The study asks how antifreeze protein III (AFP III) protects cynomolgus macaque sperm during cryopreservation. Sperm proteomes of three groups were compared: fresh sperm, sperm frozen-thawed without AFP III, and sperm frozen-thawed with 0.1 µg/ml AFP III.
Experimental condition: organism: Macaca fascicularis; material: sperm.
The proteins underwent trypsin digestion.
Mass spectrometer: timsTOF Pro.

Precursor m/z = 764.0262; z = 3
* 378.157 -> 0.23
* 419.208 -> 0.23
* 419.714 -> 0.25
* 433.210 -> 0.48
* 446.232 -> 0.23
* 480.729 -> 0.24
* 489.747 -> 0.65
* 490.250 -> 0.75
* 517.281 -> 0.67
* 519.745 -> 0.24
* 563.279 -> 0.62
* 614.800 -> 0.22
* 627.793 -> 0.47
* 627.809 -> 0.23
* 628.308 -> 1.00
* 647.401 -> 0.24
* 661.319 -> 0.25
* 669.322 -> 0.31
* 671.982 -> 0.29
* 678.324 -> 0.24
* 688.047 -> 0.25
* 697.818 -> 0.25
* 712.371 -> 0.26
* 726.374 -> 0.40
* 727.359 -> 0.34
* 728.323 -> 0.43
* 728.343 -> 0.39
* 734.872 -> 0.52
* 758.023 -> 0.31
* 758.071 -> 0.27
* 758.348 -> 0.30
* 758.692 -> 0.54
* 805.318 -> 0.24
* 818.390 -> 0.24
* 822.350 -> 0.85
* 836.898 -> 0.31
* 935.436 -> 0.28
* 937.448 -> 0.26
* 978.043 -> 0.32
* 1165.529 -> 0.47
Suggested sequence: LREEAEHLFETLSDQMWR - 0.90
Mass error: -12.2 ppm | Share of listed intensity explained: 48% | Cleavages seen: 7 of 17 | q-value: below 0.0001 | Stretches of unproven order: L1-E6, S13-R18
Explained peaks: 433.210: b(7)++, 489.747: b(8)++, 490.250: b(8)++ 13C, 563.279: b(9)++, 627.809: b(10)++, 669.322: b(11)-H2O++, 678.324: b(11)++, 726.374: b(12)-NH3++, 728.343: b(6), 734.872: b(12)++, 758.023: prec-H2O+++, 758.348: prec-NH3+++, 805.318: y(6)-NH3, 822.350: y(6), 935.436: y(7), 937.448: y(15)-H2O++, 1165.529: y(9)